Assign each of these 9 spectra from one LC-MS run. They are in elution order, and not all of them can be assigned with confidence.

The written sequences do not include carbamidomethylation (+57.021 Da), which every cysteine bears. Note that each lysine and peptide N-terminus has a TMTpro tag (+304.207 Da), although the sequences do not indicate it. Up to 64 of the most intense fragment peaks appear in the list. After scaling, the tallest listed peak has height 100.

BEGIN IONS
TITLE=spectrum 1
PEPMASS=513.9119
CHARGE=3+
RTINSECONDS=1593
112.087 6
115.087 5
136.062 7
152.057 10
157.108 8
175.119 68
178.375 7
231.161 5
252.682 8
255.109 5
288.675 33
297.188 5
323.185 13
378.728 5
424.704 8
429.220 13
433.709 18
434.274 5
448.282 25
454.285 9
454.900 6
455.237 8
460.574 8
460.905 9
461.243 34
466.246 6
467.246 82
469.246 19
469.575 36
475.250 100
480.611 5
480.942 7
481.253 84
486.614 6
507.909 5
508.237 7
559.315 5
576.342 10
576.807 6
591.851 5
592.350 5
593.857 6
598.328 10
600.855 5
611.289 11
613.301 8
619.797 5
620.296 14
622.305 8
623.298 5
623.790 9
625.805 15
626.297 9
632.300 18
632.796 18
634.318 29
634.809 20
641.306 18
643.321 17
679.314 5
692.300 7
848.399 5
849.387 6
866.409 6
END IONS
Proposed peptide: RDS(ph)TSYRDR (fairly high, 95%)
Formula: C53[13C]7H100N19[15N]2O24P
Protein match: Probable ATP-dependent RNA helicase DDX17 (Ddx17, Q501J6)
Ion assignments: y1 at 175.119; b1^2 at 231.161; b2 at 576.342; b2^2 at 288.675; y1-H2O at 157.108; y3-NH3 at 429.220; y5-NH3 at 679.314; y7-H3PO4 at 866.409; y7-H3PO4^2 at 433.709; b2-NH3 at 559.315; b3-H3PO4^2 at 323.185; b7-H3PO4^2 at 576.807; b8-H3PO4^2 at 634.318; prec-H3PO4^3 at 481.253; prec-H2O^3 at 507.909; prec-NH3^3 at 508.237; imm(R-NH3) at 112.087

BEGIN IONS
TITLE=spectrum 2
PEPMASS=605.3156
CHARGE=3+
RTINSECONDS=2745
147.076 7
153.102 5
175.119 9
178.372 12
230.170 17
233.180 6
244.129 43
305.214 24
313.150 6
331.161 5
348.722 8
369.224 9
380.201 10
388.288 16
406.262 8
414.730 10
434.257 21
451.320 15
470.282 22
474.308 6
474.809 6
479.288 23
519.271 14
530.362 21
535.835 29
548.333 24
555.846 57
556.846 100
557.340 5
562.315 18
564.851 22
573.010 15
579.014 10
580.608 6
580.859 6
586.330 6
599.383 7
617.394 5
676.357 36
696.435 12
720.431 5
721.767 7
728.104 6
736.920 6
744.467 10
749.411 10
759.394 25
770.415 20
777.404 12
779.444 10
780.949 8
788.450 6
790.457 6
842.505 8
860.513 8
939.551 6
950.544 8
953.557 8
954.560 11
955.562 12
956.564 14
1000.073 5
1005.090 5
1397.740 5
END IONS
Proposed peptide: EQNTPPKS(ph)PQ (fairly high, 90%); EQNT(ph)PPKSPQ (very low, 10%)
Localization is not certain.
Formula: C63[13C]14H127N16[15N]4O27P
Protein match: La-related protein 4B (Larp4b, Q6A0A2)
Ion assignments (first sequence): y1 at 147.076; y2 at 244.129; y6^2 at 519.271; y7^3 at 380.201; b1 at 434.257; b2 at 562.315; b3 at 676.357; b4 at 777.404; y3-H3PO4 at 313.150; y5-H3PO4 at 842.505; y6-H3PO4 at 939.551; y6-H3PO4^2 at 470.282; b4-H2O at 759.394; b8-H3PO4^2 at 736.920; a1 at 406.262; a4 at 749.411; tag ion at 305.214

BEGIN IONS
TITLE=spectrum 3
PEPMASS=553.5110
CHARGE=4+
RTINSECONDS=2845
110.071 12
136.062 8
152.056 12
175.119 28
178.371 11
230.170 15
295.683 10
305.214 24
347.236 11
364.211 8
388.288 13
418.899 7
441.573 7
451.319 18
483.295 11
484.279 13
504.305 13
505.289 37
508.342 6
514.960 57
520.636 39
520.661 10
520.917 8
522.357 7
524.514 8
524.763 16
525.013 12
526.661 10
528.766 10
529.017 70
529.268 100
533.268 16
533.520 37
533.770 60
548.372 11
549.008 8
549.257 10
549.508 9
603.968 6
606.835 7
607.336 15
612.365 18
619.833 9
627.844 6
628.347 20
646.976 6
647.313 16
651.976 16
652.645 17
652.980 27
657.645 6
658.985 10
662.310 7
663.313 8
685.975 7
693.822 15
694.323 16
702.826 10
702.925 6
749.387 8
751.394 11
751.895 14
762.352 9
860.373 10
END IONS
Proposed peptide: ERHPSWRS(ph)EETQER (low, 60%); ERHPS(ph)WRSEETQER (very low, 30%)
Localization is not certain.
Protein match: Eukaryotic translation initiation factor 4B (Eif4b, Q8BGD9)
Ion assignments (first sequence): y1 at 175.119; y4 at 533.268; y5 at 662.310; b2^2 at 295.683; b3^2 at 364.211; y7-H3PO4 at 860.373; y11-H3PO4^2 at 693.822; y12-H3PO4^2 at 762.352; prec-H3PO4^4 at 529.017; prec-H2O^4 at 549.008; prec-NH3^4 at 549.257; imm(H) at 110.071; tag ion at 305.214; prec-H3PO4^4 13C at 529.268; prec-NH3^4 13C at 549.508; y11-H3PO4^2 13C at 694.323

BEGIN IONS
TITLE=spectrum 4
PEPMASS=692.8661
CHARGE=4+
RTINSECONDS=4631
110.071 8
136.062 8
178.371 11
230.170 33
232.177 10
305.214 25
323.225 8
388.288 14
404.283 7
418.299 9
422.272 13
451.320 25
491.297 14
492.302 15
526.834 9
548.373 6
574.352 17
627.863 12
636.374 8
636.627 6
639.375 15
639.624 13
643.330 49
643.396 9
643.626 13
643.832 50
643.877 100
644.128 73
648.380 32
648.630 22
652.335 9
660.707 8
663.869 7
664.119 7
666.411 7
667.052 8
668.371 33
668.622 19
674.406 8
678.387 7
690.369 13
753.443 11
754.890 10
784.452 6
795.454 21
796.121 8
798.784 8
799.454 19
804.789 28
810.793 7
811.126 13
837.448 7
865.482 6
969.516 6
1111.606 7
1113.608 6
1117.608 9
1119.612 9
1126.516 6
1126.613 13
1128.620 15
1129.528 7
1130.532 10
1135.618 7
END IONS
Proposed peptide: LSS(ph)LRAS(ph)TSKSESSQK (low, 40%); LS(ph)SLRAS(ph)TSKSESSQK (very low, 25%); LSS(ph)LRASTS(ph)KSESSQK (very low, 10%); LS(ph)SLRASTS(ph)KSESSQK (very low, 5%); something else (very low, 20%)
Localization is not certain.
Ion assignments (first sequence): y1 at 451.320; y3 at 666.411; y4 at 753.443; y6 at 969.516; y9^2 at 795.454; b1 at 418.299; y11-H3PO4^2 at 865.482; b3-H3PO4 at 574.352; b5-H3PO4^2 at 422.272; prec-H3PO4^4 at 668.371; tag ion at 305.214; prec-H3PO4^4 13C at 668.622

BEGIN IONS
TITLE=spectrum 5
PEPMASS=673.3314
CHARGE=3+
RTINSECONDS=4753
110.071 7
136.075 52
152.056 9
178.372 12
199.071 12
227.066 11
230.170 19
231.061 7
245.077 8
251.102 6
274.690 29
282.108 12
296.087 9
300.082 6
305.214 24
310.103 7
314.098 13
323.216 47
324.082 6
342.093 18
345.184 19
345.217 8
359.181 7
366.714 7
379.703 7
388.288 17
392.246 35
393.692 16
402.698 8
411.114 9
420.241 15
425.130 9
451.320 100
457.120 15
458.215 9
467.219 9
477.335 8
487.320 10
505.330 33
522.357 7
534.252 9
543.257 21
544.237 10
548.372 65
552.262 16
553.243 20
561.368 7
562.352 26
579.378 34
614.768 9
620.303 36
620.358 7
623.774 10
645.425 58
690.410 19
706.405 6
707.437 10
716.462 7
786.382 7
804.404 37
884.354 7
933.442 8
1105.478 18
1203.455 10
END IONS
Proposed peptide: DMS(ph)PSEGDVAPPK (high, 99%)
Formula: C71[13C]14H139N16[15N]4O31PS
Protein match: Capping protein inhibiting regulator of actin like (Cracdl, E9Q3M9)
Ion assignments: y1 at 451.320; y2 at 548.372; y2^2 at 274.690; y3 at 645.425; y3^2 at 323.216; y4 at 716.462; b1 at 420.241; b8 at 1203.455; b3-H3PO4 at 620.303; b5-H2O at 884.354; b8-H3PO4 at 1105.478; a1 at 392.246; tag ion at 305.214

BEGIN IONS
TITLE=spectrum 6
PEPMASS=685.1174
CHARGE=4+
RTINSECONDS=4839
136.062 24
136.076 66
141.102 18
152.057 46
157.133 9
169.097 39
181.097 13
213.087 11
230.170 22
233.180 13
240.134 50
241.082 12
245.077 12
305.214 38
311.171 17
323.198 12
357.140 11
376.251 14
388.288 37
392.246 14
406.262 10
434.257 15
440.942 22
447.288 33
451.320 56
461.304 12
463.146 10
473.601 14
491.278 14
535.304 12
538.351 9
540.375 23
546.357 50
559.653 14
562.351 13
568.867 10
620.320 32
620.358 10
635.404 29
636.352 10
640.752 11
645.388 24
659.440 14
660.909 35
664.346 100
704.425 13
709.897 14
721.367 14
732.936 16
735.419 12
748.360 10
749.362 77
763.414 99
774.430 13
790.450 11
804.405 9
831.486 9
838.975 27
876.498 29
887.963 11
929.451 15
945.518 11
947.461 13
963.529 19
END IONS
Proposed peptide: TEEVLSPDGSPSKS(ph)PSK (high, 98%)
Formula: C97[13C]21H197N22[15N]6O42P
Protein match: Gamma-adducin (Add3, Q9QYB5)
Ion assignments: y1 at 451.320; y2 at 538.351; y3 at 635.404; y7^2 at 709.897; y7^3 at 473.601; y11^2 at 887.963; b1 at 406.262; b2 at 535.304; b3 at 664.346; b4 at 763.414; b5 at 876.498; b6 at 963.529; y4-H3PO4 at 704.425; y5-H3PO4^2 at 568.867; y7-H3PO4^2 at 660.909; y9-H3PO4^2 at 732.936; y10-H3PO4^2 at 790.450; y11-H3PO4^2 at 838.975; b6-H2O at 945.518; a3 at 636.352; a4 at 735.419; SPDG internal at 357.140; tag ion at 305.214

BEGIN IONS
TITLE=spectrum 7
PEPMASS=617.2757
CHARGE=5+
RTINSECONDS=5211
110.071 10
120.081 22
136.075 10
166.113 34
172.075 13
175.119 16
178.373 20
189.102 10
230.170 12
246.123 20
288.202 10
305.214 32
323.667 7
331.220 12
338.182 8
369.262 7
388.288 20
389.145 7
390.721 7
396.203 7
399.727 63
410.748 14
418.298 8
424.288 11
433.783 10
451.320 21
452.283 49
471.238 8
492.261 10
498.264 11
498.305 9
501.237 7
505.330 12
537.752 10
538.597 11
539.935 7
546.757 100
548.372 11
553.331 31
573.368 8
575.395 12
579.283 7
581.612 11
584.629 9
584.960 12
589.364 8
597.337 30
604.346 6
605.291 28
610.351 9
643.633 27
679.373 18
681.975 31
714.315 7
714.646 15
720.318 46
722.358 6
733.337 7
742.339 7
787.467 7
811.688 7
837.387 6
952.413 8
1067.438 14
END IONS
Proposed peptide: FTGS(ph)FDDDAEIHRDPYGEEADRR (high, 99%)
Formula: C122[13C]7H190N35[15N]2O49P
Protein match: Protein transport protein Sec16A (Sec16a, E9QAT4)
Ion assignments: y1 at 175.119; y2 at 331.220; y2^2 at 166.113; y5^2 at 323.667; y9^2 at 546.757; y13^3 at 538.597; y14^3 at 581.612; y15^3 at 605.291; y16^3 at 643.633; y17^3 at 681.975; y18^3 at 720.318; b1 at 452.283; b2 at 553.331; b3 at 610.351; y9-H2O^2 at 537.752; y12-NH3^2 at 742.339; b4-H3PO4 at 679.373; a1 at 424.288; imm(H) at 110.071; imm(F) at 120.081; imm(Y) at 136.075; tag ion at 305.214

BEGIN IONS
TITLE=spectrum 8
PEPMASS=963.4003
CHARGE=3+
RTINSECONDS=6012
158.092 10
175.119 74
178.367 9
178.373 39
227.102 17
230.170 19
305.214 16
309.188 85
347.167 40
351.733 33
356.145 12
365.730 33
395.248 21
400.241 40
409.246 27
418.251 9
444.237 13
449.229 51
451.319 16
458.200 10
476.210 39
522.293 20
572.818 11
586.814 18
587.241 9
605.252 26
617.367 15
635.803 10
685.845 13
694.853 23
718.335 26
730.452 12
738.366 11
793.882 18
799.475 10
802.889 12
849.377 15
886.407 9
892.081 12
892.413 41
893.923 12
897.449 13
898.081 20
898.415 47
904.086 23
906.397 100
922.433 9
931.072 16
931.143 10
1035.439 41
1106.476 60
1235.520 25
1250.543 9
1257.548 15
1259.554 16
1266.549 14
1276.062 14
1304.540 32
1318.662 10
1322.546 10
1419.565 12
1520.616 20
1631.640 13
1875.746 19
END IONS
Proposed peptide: RSS(ph)LSPEETDS(ph)EAEGMLEEGDR (medium, 65%); RS(ph)SLSPEETDS(ph)EAEGMLEEGDR (very low, 30%)
Localization is not certain.
Protein match: RIKEN cDNA D630039A03 gene (D630039A03Rik, Q8K0M7)
Ion assignments (first sequence): y1 at 175.119; y3 at 347.167; y4 at 476.210; y5 at 605.252; y6 at 718.335; y7 at 849.377; y8 at 906.397; y9 at 1035.439; y10 at 1106.476; y11 at 1235.520; b8^2 at 635.803; y1-NH3 at 158.092; y4-H2O at 458.200; y5-H2O at 587.241; y12-H3PO4 at 1304.540; y13-H3PO4 at 1419.565; y14-H3PO4 at 1520.616; y17-H3PO4 at 1875.746; b3-H3PO4 at 617.367; b3-H3PO4^2 at 309.188; b4-H3PO4 at 730.452; b4-H3PO4^2 at 365.730; b5-H2O at 897.449; b5-H3PO4^2 at 409.246; b5-H2O^2 at 449.229; b7-H3PO4^2 at 522.293; b8-H3PO4^2 at 586.814; b10-H3PO4^2 at 694.853; PE internal at 227.102; PEE internal at 356.145; tag ion at 305.214

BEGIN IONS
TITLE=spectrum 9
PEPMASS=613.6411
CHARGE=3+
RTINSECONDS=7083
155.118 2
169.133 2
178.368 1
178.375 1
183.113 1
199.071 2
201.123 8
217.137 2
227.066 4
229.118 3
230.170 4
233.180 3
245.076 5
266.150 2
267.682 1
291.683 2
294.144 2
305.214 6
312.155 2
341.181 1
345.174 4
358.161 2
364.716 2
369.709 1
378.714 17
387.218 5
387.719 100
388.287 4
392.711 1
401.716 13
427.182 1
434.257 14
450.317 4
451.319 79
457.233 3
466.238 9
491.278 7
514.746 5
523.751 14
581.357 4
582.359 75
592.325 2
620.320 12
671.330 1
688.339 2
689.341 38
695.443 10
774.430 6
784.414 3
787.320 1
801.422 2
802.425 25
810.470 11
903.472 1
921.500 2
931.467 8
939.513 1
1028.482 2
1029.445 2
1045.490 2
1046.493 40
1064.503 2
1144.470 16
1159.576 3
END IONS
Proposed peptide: EGES(ph)LEDLMK (high, 99%)
Formula: C63[13C]14H130N13[15N]4O29PS
Protein match: Plastin-2 (Lcp1, Q61233)
Ion assignments: y1 at 451.319; y2 at 582.359; y2^2 at 291.683; y3 at 695.443; y4 at 810.470; y5 at 939.513; b1 at 434.257; b2 at 491.278; b3 at 620.320; b4 at 787.320; b6 at 1029.445; b7 at 1144.470; y5-H2O at 921.500; b4-H3PO4 at 689.341; b5-H3PO4 at 802.425; b6-H3PO4 at 931.467; b7-H3PO4 at 1046.493; b8-H3PO4 at 1159.576; a3 at 592.325; DL-CO internal at 201.123; ED-H2O internal at 227.066; DL internal at 229.118; ED internal at 245.076; LED internal at 358.161; tag ion at 305.214

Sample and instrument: Sample organism: Mus musculus. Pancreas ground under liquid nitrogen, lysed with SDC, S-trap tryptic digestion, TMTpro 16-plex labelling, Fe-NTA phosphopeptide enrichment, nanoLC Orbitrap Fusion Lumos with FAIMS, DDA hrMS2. Sample details: material: pancreas tissue; extract: phosphopeptide enrichment (Fe-NTA). Digest: trypsin. Fragmentation by HCD; spectra measured on Orbitrap Fusion Lumos.